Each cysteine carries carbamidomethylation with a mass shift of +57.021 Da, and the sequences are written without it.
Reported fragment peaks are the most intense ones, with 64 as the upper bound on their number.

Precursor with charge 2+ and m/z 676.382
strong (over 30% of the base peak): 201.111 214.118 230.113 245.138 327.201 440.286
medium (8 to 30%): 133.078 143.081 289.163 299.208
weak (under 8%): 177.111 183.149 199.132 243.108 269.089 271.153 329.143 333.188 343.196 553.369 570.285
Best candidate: [Carbamyl]-VALILQNVDLPN, probability 0.90
Modifications: carbamylation on the N-terminus
Chemical formula: C60H102N16O19
Theoretical neutral mass: 1350.7507 Da
Explained intensity: 65%
From protein: 1,4-alpha-glucan-branching enzyme (GBE1, Q04446)
Position in protein: 691-702
Organism: Homo sapiens
Observed mass: 1350.749 Da
Order not shown by the fragments: Q6-D9, P11-N12
Fragment assignments: y2 230.113, y3 343.196, b1 143.081, b2 214.118, b3 327.201, b4 440.286, b5 553.369, a3 299.208, int(QN) 243.108, int(NVD) 329.143

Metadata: Species: Homo sapiens. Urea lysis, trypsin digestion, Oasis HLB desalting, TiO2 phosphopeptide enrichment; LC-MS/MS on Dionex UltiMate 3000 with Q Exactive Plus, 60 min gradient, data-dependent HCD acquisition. Recorded for this sample: material: cancer cell line. Protein digestion was performed with trypsin. Instrument = Q Exactive Plus.